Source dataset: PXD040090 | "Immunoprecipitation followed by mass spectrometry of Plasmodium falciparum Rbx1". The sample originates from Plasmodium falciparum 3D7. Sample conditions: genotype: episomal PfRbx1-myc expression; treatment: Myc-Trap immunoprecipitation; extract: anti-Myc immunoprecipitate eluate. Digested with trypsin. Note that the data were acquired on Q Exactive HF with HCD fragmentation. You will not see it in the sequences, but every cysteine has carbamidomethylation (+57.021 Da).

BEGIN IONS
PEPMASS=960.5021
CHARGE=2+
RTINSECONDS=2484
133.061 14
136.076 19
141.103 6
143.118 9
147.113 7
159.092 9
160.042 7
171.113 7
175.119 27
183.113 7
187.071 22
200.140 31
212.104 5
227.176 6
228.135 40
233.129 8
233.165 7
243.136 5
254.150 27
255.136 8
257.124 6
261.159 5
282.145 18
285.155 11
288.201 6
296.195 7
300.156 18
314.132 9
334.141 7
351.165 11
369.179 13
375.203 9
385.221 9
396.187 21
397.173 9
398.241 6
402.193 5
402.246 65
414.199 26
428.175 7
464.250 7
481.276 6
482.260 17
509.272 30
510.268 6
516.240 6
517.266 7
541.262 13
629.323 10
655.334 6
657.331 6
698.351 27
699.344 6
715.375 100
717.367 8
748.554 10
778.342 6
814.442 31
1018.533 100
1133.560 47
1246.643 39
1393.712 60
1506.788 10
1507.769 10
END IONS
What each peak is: y1+ +R (175.119); y2+ +L (288.201); y3+ +N (402.246); y6+ +PTD (715.375); y7+ +V (814.442); y9+ +GF (1018.533); y10+ +D (1133.560); y11+ +L (1246.643); y12+ +F (1393.712); y13+ +I (1506.788); b2+ +EG (187.071); b3+ +I (300.156); b4+ +N (414.199); y3-NH3+ (385.221); y6-NH3+ (698.351); b3-H2O+ (282.145); b4-H2O+ (396.187); b4-NH3+ (397.173); b5-H2O+ (509.272); b6-NH3+ (657.331); int. GI-CO (143.118); int. GI (171.113); int. IN-CO (200.140); int. IN (228.135); int. IF-CO (233.165); int. IF (261.159); int. GIN (285.155); int. PTD (314.132); int. NIF (375.203); int. GINI (398.241); int. PTDN (428.175); int. PTDNL (541.262)
Peptide matches:
1. EGINIFLDGFVPTDNLR, very high
Modified residues: none | Monoisotopic mass: 1918.9789 Da | Precursor mass error: +5.6 ppm | Cleavages seen: 12 of 16 | Protein match: ABC transporter E family member 1, putative (PF3D7_1368200, Q8I6Z4) | Location: 322-338 | Precursor neutral mass: 1918.990 Da